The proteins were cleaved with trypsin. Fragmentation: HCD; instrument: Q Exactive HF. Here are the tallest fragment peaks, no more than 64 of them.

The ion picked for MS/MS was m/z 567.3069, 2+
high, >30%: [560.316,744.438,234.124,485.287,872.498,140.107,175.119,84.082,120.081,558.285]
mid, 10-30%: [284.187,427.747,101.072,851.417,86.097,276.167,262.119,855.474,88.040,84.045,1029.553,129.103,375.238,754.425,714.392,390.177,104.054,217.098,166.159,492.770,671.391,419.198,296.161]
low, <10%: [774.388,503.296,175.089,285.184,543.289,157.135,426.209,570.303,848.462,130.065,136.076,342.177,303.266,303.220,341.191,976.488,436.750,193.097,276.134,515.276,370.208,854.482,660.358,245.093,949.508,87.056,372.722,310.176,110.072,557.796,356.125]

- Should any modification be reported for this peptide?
  Yes, it is modified: propionylation on K4.

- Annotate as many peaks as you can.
  84.05 (immonium Q-NH3) | 87.06 (a1) | 101.07 (immonium Q) | 120.08 (immonium F) | 175.12 (y1) | 234.12 (a2) | 245.09 (b2-NH3) | 262.12 (b2) | 276.13 (FQ internal) | 276.17 (y2) | 370.21 (QK[+56.0262]G internal) | 372.72 (y6^2+) | 375.24 (y3) | 390.18 (b3) | 427.75 (y7-H2O^2+) | 436.75 (y7^2+) | 485.29 (y4-H2O) | 503.30 (y4) | 543.29 (y5-NH3) | 560.32 (y5) | 744.44 (y6) | 854.48 (y7-H2O) | 855.47 (y7-NH3) | 872.50 (y7)

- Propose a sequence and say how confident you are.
  NFQK[+56.0262]GQVTR
Match probability: 0.90

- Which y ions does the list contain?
  y1, y2, y3, y4, y5, y6 and y7.

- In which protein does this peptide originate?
  Heme oxygenase 1 (HMOX1, P09601), residues 36 to 44.

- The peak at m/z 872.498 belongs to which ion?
  m/z 872.498 is identified as y7, representing the last 7 residues (QKGQVTR), charge 1+.